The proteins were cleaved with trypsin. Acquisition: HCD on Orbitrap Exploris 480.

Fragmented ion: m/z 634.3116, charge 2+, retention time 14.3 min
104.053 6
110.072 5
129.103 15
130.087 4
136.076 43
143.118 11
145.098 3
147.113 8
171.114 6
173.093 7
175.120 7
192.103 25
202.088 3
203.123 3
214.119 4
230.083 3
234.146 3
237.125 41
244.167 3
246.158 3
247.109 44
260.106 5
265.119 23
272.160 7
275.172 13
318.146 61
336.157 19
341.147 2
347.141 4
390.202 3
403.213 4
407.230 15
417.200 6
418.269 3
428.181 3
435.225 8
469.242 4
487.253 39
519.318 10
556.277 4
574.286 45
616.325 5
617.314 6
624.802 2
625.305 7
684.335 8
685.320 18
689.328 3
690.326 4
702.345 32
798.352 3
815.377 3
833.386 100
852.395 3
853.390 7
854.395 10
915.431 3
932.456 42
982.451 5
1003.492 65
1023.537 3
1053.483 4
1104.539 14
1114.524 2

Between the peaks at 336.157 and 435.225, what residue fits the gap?
The gap comes to 99.068. The residue that fits is valine (V), residue mass 99.068.

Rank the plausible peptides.
YTAVMQSPDGAK (prob. 90%)

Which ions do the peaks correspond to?
  104.053 M immonium
  129.103 y1-H2O
  130.087 y1-NH3
  136.076 Y immonium
  143.118 int AV-CO
  145.098 int TA-CO
  147.113 y1
  171.114 int AV
  173.093 int TA
  237.125 a2
  247.109 b2-H2O
  260.106 int MQ
  265.119 b2
  272.160 int TAV
  275.172 y3
  318.146 b3-H2O
  336.157 b3
  341.147 int PDGA
  347.141 int MQS
  390.202 y4
  407.230 a4
  417.200 y8 2+
  428.181 int QSPD
  435.225 b4
  469.242 y5-H2O
  487.253 y5
  556.277 y6-H2O
  574.286 y6
  625.305 prec-H2O 2+
  684.335 y7-H2O
  685.320 y7-NH3
  702.345 y7
  815.377 y8-H2O
  833.386 y8
  915.431 y9-NH3
  932.456 y9
  1003.492 y10
  1104.539 y11

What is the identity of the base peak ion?
For m/z 833.386, the assignment is y8: the last 8 residues (MQSPDGAK), charge 1+.